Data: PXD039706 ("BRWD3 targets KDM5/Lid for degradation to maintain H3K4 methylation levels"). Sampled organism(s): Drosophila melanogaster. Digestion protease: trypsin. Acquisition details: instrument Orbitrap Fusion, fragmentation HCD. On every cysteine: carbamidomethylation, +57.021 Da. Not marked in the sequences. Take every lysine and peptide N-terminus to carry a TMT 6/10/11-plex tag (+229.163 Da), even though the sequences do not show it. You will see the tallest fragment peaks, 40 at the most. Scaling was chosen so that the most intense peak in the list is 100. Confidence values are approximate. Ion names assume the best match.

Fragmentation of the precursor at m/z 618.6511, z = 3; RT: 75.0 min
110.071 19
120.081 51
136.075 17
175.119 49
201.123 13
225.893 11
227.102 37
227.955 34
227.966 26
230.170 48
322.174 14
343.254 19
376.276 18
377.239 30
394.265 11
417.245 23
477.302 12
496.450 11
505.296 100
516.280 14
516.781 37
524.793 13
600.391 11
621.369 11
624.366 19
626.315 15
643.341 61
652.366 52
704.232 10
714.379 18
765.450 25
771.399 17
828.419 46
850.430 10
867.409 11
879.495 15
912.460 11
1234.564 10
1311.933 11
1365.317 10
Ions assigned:
* 175.119 = y1
* 417.245 = y3
* 643.341 = y5
* 322.174 = y5++
* 714.379 = y6
* 771.399 = y7
* 828.419 = y8
* 377.239 = b1
* 505.296 = b2
* 652.366 = b3
* 765.450 = b4
* 879.495 = b5
* 626.315 = y5-NH3
* 477.302 = a2
* 624.366 = a3
* 227.102 = internal-PE
* 120.081 = Imm-F
* 230.170 = cleaved tag
Leading candidate: FQFLNM[Oxidation]GGAPEIER
Match confidence: almost certain, 99%
Competing matches: none
PTMs: oxidation on M6
Chemical formula: C80[13C]4H129N20[15N]O24S
Precursor error: -1.6 ppm
Intensity explained: 65%
Order not fixed by the main ion series: P10-E11, I12-E13